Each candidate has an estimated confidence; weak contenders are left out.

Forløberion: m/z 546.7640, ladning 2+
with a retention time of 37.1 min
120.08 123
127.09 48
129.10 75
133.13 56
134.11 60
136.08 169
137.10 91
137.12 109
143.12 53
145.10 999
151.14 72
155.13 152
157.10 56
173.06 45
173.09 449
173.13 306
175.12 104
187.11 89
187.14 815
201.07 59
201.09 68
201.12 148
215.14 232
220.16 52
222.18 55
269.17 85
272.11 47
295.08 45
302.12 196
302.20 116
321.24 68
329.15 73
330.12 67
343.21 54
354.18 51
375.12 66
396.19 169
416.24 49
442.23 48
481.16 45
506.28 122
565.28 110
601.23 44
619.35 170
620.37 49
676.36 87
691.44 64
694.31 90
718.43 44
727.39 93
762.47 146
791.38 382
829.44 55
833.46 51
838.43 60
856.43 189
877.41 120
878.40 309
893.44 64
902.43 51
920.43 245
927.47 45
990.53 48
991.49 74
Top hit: TAEDM[+15.9949]NLFK[+8.0142] 0.99
Modifications: oxidation on M5 and a heavy SILAC label on K9
Share of listed intensity explained: 31%
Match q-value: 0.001
Species: Homo sapiens
Measured neutral mass: 1091.513 Da
What each peak is:
120.08	imm. F
137.12	y1-18
145.10	a2
155.13	y1
173.09	b2
302.20	y2
676.36	y5
727.39	y6-64
856.43	y7-64
920.43	y7
927.47	y8-64

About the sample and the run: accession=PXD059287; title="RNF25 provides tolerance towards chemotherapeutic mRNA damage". Derived from Homo sapiens. The sample: strain: HAP1; material: cells; dose: 5 µM; time: 4 hours; extract: diGly (ubiquitin remnant) peptide enrichment. Digestion: trypsin. Instrument and fragmentation method: Q Exactive Plus, HCD.